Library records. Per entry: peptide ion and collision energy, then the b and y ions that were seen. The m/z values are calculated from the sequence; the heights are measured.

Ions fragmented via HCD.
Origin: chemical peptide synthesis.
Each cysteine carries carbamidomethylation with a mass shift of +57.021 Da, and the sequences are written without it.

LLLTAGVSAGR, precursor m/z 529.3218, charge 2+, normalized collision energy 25
227.175[999] (b2)
718.384[987] (y8)
831.468[935] (y9)
546.299[782] (y6)
617.337[628] (y7)
416.238[245] (y9++)
390.210[234] (y4)
340.259[206] (b3)
441.307[122] (b4)
489.278[110] (y5)
512.344[82] (b5)
944.552[57] (y10)
303.178[49] (y3)
472.780[32] (y10++)
359.696[31] (y8++)
668.434[27] (b7)
232.140[24] (y2)
569.366[23] (b6)
309.172[14] (y7++)
175.119[9] (y1)
755.466[5] (b8)

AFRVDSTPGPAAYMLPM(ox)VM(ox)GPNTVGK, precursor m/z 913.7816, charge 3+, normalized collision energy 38
550.280[999] (b11++)
777.389[839] (b7)
931.463[827] (b9)
204.134[819] (y2)
589.309[790] (b5)
1170.590[701] (b12)
672.367[657] (y7)
585.799[626] (b12++)
1099.553[618] (b11)
514.762[575] (b10++)
1162.559[333] (y11)
615.346[328] (y6)
581.783[324] (y11++)
1333.654[291] (b13)
375.214[248] (b3)
819.403[245] (y8)
303.203[243] (y3)
676.341[240] (b6)
1464.694[233] (b14)
147.113[200] (y1)
918.471[194] (y9)
466.235[187] (b9++)
1334.650[186] (y25++)
219.113[181] (b2)
667.330[165] (b13++)
404.250[159] (y4)
1577.778[85] (b15)
474.282[66] (b4)
1275.644[65] (y12)
933.452[62] (y18++)
389.198[37] (b7++)
1028.516[36] (b10)

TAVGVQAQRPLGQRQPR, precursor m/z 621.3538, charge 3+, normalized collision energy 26
795.945[999] (b15++)
795.950[999] (y14++)
173.092[692] (b2)
845.485[585] (y15++)
717.905[455] (y12++)
767.440[220] (y13++)
272.160[193] (b3)
175.119[136] (y1)
653.865[135] (b13++)
653.876[135] (y11++)
329.182[132] (b4)
428.250[93] (b5)
476.278[90] (y8++)
881.003[89] (y16++)
854.495[78] (y7)
456.257[59] (b9++)
400.230[50] (y3)

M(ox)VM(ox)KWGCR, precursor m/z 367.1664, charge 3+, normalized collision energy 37
175.119[999] (y1)
392.171[481] (y3)
578.250[398] (y4)
335.150[148] (y2)
706.345[75] (y5)

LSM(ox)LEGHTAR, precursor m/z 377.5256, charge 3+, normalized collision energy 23
509.243[999] (y9++)
465.727[373] (y8++)
392.209[162] (y7++)
541.284[161] (y5)
670.327[143] (y6)
783.411[143] (y7)
201.123[92] (b2)
347.204[79] (y3)
271.146[59] (y5++)
348.159[45] (b3)
335.667[41] (y6++)
484.263[37] (y4)
246.156[23] (y2)
175.119[22] (y1)
242.635[15] (y4++)
461.243[5] (b4)
590.285[2] (b5)

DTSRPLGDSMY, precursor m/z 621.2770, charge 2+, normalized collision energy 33
182.081[999] (y1)
929.432[805] (b9)
842.400[588] (b8)
1060.473[348] (b10)
460.215[185] (b4)
313.122[114] (y2)
1025.472[111] (y9)
670.352[106] (b6)
727.373[100] (b7)
465.220[79] (b9++)
217.082[71] (b2)
782.339[44] (y7)
304.114[30] (b3)